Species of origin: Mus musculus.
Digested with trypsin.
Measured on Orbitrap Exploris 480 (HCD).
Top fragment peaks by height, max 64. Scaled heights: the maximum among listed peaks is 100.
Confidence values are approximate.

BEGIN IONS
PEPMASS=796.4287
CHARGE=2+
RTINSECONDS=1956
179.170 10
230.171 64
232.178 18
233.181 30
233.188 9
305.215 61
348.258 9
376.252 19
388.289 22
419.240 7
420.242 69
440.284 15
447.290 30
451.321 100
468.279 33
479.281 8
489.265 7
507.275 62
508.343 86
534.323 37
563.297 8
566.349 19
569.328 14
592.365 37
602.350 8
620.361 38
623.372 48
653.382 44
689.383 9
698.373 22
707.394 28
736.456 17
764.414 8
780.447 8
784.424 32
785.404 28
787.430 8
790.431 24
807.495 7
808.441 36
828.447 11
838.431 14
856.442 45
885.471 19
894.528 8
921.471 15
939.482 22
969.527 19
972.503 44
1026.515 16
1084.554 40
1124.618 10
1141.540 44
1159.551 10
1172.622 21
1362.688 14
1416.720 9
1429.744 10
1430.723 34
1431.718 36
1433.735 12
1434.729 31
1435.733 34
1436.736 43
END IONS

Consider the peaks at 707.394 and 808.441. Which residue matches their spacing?
The residue mass of threonine (T) is 101.048, which matches the gap of 101.047.

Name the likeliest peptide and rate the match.
[TMTpro]-DSISTMSDK[TMTpro] (high)

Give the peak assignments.
451.321 [y(1)], 420.242 [b(1)], 507.275 [b(2)], 305.215 [tag ion], 653.382 [y(3)], 972.503 [y(6)], 1141.540 [b(8)], 620.361 [b(3)], 592.365 [a(3)], 808.441 [b(5)], 784.424 [y(4)], 707.394 [b(4)], 790.431 [b(5)-18], 939.482 [b(6)], 1172.622 [y(8)], 566.349 [y(2)], 885.471 [y(5)], 1026.515 [b(7)], 921.471 [b(6)-18], 689.383 [b(4)-18], 787.430 [parent-18^2+], 602.350 [b(3)-18], 780.447 [a(5)], 479.281 [a(2)], 489.265 [b(2)-18]

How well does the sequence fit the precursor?
Expected m/z 796.4283; deviation +0.5 ppm.

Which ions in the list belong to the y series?
y1, y2, y3, y4, y5, y6 and y8.

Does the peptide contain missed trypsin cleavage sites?
Missed sites: 0.

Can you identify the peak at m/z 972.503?
Ion: y(6). m/z: 972.503. Corresponds to the last 6 residues (STMSDK), charge 1+.